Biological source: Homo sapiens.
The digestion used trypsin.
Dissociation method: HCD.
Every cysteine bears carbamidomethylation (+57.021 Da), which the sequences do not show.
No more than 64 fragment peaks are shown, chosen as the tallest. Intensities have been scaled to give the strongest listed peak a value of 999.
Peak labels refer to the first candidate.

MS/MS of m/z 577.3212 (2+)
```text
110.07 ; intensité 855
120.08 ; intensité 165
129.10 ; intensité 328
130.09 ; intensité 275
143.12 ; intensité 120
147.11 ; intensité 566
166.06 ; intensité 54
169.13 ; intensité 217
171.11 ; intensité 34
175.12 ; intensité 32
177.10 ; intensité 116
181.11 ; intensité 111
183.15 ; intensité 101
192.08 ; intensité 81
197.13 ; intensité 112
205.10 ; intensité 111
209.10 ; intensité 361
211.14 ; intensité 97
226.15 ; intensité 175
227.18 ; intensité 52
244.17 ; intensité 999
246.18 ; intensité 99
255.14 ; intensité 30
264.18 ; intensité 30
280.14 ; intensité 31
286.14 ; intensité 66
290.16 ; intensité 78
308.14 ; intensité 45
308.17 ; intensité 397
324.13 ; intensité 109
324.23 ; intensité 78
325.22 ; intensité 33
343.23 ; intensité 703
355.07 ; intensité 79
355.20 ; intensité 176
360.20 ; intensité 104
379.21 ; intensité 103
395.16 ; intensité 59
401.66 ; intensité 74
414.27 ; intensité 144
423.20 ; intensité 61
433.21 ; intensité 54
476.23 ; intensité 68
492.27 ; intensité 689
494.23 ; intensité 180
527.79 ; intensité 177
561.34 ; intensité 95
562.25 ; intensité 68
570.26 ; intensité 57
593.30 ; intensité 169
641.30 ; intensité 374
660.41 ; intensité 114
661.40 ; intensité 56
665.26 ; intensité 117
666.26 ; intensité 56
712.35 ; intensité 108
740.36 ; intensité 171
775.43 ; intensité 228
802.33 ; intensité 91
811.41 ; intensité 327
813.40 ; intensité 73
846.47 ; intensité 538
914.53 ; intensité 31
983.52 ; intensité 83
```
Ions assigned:
y1	147.11
y2	246.18
y3	343.23
y4	414.27
y5	561.34
y6	660.41
y7	775.43
y8	846.47
y9	983.52
y9++	492.27
y10++	527.79
b2	171.11
b3	308.17
b4	379.21
b5	494.23
b6	593.30
b7	740.36
b8	811.41
y1-H2O	129.10
y1-NH3	130.09
y3-H2O	325.22
b3-H2O	290.16
b5-H2O	476.23
a2	143.12
internal PV-CO	169.13
internal AH-CO	181.11
internal PV	197.13
internal AH	209.10
internal AHA	280.14
internal ADV	286.14
internal HAD	324.13
internal AHAD	395.16
internal HADV	423.20
internal ADVF	433.21
imm(H)	110.07
imm(F)	120.08
Candidate: VAHADVFAPVK [firm]
Molecular formula: C54H84N14O14
Mass error: -1.1 ppm
Intensity explained: 70%
Protein: Chondroitin sulfate synthase 2 (CHPF, Q8IZ52)
Residues: 557-567
Protein's organism: Homo sapiens
Neutral mass: 1152.628 Da
Order not fixed by the main ion series: none